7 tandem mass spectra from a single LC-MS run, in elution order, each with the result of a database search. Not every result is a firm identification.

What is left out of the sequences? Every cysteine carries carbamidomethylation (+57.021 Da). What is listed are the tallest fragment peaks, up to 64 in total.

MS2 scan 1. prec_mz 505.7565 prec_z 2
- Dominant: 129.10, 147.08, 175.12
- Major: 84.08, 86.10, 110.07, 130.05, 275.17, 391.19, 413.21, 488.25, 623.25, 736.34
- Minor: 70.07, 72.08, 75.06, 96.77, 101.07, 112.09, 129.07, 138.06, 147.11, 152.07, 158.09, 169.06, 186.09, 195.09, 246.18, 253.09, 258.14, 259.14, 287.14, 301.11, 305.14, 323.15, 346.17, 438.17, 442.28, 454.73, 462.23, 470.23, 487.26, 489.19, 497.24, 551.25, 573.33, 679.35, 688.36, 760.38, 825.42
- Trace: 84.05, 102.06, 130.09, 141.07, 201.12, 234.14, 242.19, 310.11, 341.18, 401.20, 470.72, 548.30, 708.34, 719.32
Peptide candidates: no peptide assigned

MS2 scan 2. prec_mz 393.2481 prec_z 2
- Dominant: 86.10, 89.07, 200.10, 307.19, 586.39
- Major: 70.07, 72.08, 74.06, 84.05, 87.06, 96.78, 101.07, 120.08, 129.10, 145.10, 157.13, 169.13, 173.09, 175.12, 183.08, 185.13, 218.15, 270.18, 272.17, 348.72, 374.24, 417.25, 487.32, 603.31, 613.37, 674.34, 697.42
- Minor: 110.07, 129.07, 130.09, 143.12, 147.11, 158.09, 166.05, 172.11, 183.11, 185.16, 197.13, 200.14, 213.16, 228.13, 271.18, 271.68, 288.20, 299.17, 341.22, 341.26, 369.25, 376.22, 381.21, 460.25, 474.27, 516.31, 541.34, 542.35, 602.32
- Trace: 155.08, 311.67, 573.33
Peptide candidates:
#1 AQVLGVAK (confidence 0.85)
Mass error: +1.2 ppm; Backbone bonds with an ion: 5 of 7
Assignments: 72.08 = imm. V, 84.05 = imm. Q-NH3, 86.10 = imm. L/I, 101.07 = imm. Q, 129.10 = y1-H2O+, 130.09 = y1-NH3+, 147.11 = y1+, 172.11 = a2+, 183.08 = b2-NH3+, 200.10 = b2+, 200.14 = y2-H2O+, 218.15 = y2+, 228.13 = int(GVA), 270.18 = int(VLG), 271.18 = a3+, 299.17 = b3+, 341.22 = int(QVL), 369.25 = int(VLGV), 374.24 = y4+, 487.32 = y5+, 586.39 = y6+, 697.42 = y7-NH3+

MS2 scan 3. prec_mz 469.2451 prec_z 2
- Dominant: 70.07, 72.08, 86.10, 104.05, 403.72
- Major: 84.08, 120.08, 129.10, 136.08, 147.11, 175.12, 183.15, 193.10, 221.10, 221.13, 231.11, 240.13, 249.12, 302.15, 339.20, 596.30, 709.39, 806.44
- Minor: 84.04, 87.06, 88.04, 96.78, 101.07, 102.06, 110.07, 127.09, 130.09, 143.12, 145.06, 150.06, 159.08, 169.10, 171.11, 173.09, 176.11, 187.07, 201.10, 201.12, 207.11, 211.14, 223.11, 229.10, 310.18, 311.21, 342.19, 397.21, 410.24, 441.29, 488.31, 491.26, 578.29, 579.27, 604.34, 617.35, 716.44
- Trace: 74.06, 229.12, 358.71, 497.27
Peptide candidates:
#1 MPLQASYK (confidence 0.90)
Mass error: +1.9 ppm; Backbone bonds with an ion: 6 of 7
Assignments: 70.07 = imm. P, 84.04 = imm. Q-NH3, 84.08 = imm. K-NH3, 86.10 = imm. L/I, 101.07 = imm. Q, 104.05 = imm. M, 129.10 = y1-H2O+, 130.09 = y1-NH3+, 136.08 = imm. Y, 147.11 = y1+, 159.08 = int(AS), 183.15 = int(PL-CO), 201.10 = a2+, 211.14 = int(PL), 229.10 = b2+, 310.18 = y2+, 339.20 = int(PLQ), 342.19 = b3+, 397.21 = y3+, 403.72 = y7++, 410.24 = int(PLQA), 497.27 = int(PLQAS), 578.29 = y5-H2O+, 579.27 = y5-NH3+, 596.30 = y5+, 709.39 = y6+, 806.44 = y7+

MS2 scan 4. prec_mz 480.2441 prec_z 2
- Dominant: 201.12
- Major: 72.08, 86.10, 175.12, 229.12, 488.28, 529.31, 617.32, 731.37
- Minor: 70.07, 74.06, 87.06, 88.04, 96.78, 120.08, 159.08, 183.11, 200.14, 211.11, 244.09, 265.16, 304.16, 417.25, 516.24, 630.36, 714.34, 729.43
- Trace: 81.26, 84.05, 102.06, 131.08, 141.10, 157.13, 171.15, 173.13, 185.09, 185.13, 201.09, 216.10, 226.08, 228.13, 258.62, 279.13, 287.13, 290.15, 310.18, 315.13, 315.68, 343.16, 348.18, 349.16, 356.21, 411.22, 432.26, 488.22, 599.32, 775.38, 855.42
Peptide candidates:
#1 DLNEAIER (confidence 0.95)
Mass error: +1.7 ppm; Backbone bonds with an ion: 6 of 7
Assignments: 84.05 = imm. E-H2O, 86.10 = imm. L/I, 87.06 = imm. N, 88.04 = a1+, 102.06 = imm. E, 157.13 = int(AI-CO), 175.12 = y1+, 185.13 = int(AI), 200.14 = int(LN-CO), 201.12 = a2+, 211.11 = b2-H2O+, 216.10 = int(NE-CO), 226.08 = int(NE-H2O), 228.13 = int(LN), 229.12 = b2+, 244.09 = int(NE), 287.13 = y2-NH3+, 304.16 = y2+, 315.13 = int(NEA), 343.16 = b3+, 417.25 = y3+, 488.28 = y4+, 599.32 = y5-H2O+, 617.32 = y5+, 714.34 = y6-NH3+, 731.37 = y6+

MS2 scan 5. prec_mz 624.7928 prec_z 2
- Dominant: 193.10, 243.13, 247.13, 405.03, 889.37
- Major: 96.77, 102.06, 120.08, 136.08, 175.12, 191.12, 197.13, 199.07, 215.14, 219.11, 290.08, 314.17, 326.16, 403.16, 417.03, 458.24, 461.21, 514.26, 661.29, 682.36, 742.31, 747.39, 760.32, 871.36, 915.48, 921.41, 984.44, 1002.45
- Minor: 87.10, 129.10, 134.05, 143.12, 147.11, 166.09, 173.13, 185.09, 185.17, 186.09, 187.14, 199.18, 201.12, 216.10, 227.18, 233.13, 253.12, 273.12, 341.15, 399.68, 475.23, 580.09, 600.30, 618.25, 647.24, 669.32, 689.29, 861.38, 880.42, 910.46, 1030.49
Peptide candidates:
#1 IEAAGGTCEILD (confidence 0.45)
#2 IEAAGGTCEIID (confidence 0.45)
Assignments (first sequence): 102.06 = imm. E, 134.05 = y1+, 186.09 = int(AGG), 215.14 = a2+, 216.10 = int(GGT), 243.13 = b2+, 247.13 = y2+, 314.17 = b3+, 403.16 = int(CEI), 600.30 = b7+, 742.31 = b8-H2O+, 760.32 = b8+, 861.38 = a9+, 871.36 = b9-H2O+, 889.37 = b9+, 984.44 = b10-H2O+, 1002.45 = b10+

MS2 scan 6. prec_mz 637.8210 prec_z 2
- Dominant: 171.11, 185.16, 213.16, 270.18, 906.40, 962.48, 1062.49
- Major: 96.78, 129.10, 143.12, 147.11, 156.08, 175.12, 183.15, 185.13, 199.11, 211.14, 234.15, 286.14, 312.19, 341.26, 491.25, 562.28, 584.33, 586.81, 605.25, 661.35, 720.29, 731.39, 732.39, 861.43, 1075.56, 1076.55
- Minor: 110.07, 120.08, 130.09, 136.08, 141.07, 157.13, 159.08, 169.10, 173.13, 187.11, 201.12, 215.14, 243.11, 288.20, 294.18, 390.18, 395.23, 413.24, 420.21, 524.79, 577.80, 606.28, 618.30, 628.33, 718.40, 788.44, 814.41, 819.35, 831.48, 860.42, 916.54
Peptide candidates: no reliable match

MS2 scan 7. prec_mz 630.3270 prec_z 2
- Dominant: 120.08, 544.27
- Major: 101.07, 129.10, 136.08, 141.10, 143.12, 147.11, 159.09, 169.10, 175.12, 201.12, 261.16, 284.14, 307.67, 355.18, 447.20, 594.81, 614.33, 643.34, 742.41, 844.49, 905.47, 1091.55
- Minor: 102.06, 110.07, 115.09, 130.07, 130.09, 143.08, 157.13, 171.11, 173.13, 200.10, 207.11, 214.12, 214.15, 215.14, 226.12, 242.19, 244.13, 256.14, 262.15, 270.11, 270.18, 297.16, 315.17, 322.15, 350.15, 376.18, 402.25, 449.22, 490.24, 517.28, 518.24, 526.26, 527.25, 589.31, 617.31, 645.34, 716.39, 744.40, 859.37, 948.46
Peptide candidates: none found

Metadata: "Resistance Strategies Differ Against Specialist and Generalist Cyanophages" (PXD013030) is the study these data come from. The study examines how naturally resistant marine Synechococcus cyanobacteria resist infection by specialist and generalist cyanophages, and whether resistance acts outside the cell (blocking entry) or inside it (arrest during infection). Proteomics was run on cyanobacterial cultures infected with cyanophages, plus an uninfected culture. Recorded for this sample: organism: Synechococcus; treatment: cyanophage infection. Protein cleavage by trypsin. Peptides were fragmented with HCD and the spectra were recorded on Q Exactive.